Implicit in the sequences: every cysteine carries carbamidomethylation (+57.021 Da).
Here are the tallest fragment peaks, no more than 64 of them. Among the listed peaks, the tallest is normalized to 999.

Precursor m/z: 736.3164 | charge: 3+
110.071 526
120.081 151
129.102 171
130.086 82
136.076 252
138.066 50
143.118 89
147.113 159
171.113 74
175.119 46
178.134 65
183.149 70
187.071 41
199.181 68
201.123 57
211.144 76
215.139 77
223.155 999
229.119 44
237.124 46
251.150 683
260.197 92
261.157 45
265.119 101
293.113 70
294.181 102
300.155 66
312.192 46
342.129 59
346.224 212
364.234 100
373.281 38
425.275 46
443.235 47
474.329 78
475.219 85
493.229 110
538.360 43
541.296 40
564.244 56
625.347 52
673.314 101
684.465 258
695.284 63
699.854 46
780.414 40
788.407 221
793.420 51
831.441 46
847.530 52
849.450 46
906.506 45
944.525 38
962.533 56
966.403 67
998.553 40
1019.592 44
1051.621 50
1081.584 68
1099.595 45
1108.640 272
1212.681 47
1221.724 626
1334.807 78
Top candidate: YEISIPEDYMGDVMGDMNK, highly likely
Modified residues: none; Elemental formula: C94H143N21O34S3; Error: +0.2 ppm; Share of listed intensity explained: 16%; Neutral mass: 2205.927 Da; Residues the ladder does not order: Y1-E2, I3-S4, I5-M10, G11-V13, G15-M17
Ions assigned:
110.071 526 unassigned
120.081 151 unassigned
129.102 171 y1-H2O
130.086 82 y1-NH3
136.076 252 immonium Y
138.066 50 unassigned
143.118 89 unassigned
147.113 159 y1
171.113 74 unassigned
175.119 46 unassigned
178.134 65 unassigned
183.149 70 unassigned
187.071 41 unassigned
199.181 68 unassigned
201.123 57 unassigned
211.144 76 unassigned
215.139 77 unassigned
223.155 999 unassigned
229.119 44 unassigned
237.124 46 unassigned
251.150 683 unassigned
260.197 92 unassigned
261.157 45 y2
265.119 101 a2
293.113 70 b2
294.181 102 unassigned
300.155 66 unassigned
312.192 46 unassigned
342.129 59 unassigned
346.224 212 unassigned
364.234 100 unassigned
373.281 38 unassigned
425.275 46 unassigned
443.235 47 unassigned
474.329 78 unassigned
475.219 85 b4-H2O
493.229 110 b4
538.360 43 unassigned
541.296 40 unassigned
564.244 56 y5
625.347 52 unassigned
673.314 101 unassigned
684.465 258 unassigned
695.284 63 y6
699.854 46 unassigned
780.414 40 unassigned
788.407 221 unassigned
793.420 51 unassigned
831.441 46 unassigned
847.530 52 unassigned
849.450 46 unassigned
906.506 45 unassigned
944.525 38 unassigned
962.533 56 unassigned
966.403 67 y9
998.553 40 unassigned
1019.592 44 unassigned
1051.621 50 unassigned
1081.584 68 unassigned
1099.595 45 unassigned
1108.640 272 unassigned
1212.681 47 unassigned
1221.724 626 unassigned
1334.807 78 unassigned
Apparently also in the isolation window: HIIGGFYPLTLLK, charge 2, m/z 736.44; its peaks: b2 251.150, y2 260.197, b3 364.234, y3 373.281, y4 474.329, b6 625.347, y6 684.465, b7 788.407, y7 847.530, y9 1051.621, b10 1099.595, y10 1108.640, b11 1212.681, y11 1221.724, y12 1334.807

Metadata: Digestion was done with trypsin. Acquisition details: instrument Orbitrap Exploris 480, fragmentation HCD.